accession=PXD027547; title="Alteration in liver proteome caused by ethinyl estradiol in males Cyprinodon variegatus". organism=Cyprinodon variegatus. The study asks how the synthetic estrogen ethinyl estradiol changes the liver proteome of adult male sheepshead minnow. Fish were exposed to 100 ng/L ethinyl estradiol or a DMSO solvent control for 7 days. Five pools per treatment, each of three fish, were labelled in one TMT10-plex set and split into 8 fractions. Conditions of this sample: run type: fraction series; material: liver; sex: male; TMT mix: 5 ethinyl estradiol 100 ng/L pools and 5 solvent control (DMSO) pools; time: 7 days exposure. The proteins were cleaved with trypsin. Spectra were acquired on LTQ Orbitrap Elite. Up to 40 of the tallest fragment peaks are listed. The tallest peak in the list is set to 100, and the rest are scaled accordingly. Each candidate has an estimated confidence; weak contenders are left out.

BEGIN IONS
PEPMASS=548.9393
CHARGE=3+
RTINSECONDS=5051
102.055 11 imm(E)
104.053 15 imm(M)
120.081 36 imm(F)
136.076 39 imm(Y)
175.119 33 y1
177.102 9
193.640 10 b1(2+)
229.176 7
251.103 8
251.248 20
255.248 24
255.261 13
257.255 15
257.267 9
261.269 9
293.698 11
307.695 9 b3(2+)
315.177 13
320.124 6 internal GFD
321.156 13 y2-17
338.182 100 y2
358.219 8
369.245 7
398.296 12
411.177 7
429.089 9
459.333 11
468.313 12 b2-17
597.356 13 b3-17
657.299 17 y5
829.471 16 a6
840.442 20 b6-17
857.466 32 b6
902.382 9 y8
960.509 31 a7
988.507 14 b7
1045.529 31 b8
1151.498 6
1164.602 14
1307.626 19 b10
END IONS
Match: [TMT6plex]-RVEEGGMGFDYR
Match confidence: 0.99
Modified residues: a TMT 6/10/11-plex tag on the N-terminus
Elemental formula: C68[13C]4H110N19[15N]O22S
Theoretical neutral mass: 1643.7929 Da
Precursor mass error: +1.9 ppm
Matched intensity: 70%
Cleavages seen: 8 of 11
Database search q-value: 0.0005
Measured neutral mass: 1643.796 Da
Residues the ladder does not order: V2-E3, F9-D10